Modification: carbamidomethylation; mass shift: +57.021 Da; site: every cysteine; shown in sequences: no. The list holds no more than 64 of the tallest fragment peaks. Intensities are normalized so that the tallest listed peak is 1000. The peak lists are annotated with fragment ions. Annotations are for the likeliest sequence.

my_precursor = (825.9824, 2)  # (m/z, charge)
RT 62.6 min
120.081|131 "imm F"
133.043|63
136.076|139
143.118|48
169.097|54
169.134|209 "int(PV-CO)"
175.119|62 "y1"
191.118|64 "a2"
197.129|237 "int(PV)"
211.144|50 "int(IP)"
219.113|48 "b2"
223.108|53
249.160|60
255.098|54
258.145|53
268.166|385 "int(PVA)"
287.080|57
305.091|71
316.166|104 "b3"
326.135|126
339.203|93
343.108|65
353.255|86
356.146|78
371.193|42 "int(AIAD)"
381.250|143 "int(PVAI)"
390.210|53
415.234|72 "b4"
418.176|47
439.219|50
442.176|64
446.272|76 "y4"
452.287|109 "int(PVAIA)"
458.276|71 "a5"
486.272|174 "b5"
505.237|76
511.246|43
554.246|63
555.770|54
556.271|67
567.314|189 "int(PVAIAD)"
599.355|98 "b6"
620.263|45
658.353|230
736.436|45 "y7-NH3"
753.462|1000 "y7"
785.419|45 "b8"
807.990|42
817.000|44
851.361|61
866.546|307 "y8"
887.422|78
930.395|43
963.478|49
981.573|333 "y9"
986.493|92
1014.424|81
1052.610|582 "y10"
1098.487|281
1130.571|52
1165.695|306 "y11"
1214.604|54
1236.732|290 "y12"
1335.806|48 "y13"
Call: AFPVAIADIPPLAVTR
Reliability: 99%
Could also be: n/a
Formula: C78H127N19O20 | Share of listed intensity explained: 65% | Backbone bonds with an ion: 10 of 15 | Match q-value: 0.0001 | Source protein: DNA topoisomerase 4 subunit A (parC, P73077) | Species: Synechocystis sp. | Measured neutral mass: 1649.950 Da | Residues the ladder does not order: A1-F2, P10-L12, A13-T15

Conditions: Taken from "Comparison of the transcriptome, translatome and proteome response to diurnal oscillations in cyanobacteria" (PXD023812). Sample origin: Synechocystis sp. PCC 6803 substr. GT-I. Sample details: strain: PCC 6803 substrain GT-I; material: cells; medium: BG-11; setting: turbidostat photobioreactor, artificial day-night light regime, 7% CO2. Proteins were subjected to digestion with trypsin. Instrument: Q Exactive HF (fragmentation by HCD).